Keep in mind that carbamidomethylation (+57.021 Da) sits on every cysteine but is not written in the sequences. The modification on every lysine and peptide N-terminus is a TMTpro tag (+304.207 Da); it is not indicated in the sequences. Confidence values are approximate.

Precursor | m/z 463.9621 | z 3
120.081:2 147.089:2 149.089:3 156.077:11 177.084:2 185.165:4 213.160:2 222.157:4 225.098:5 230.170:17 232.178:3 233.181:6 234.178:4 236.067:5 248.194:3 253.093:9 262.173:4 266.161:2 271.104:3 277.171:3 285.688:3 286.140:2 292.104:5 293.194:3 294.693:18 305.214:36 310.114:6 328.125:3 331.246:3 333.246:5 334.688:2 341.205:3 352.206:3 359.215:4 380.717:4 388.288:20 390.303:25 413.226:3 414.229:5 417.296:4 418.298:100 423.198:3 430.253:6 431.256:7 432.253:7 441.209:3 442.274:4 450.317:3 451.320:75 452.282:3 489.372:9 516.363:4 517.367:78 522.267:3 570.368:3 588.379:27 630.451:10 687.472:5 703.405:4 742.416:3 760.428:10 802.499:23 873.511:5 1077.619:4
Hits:
1. LVIGDHK	99%
Mods: only the fixed ones
Precursor error: +0.6 ppm
Neutral mass: 1388.864 Da
Order not shown by the fragments: none
Annotated peaks: y1 = 451.32 | y2 = 588.38 | y2^2 = 294.69 | y3 = 703.41 | y3^2 = 352.21 | y4 = 760.43 | y4^2 = 380.72 | y5 = 873.51 | b1 = 418.30 | b2 = 517.37 | b3 = 630.45 | b4 = 687.47 | b5 = 802.50 | y2-18 = 570.37 | y4-18 = 742.42 | a1 = 390.30 | a2 = 489.37 | internal VI-28 = 185.17 | internal VI = 213.16 | internal DH-28 = 225.10 | internal DH = 253.09 | internal IGD = 286.14 | internal GDH = 310.11 | internal IGDH = 423.20 | tag ion = 305.21

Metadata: Species of origin: Rattus norvegicus. Recorded for this sample: material: whole brain. Peptides were produced with trypsin as the protease. The instrument was Orbitrap Fusion, and the fragmentation method was HCD.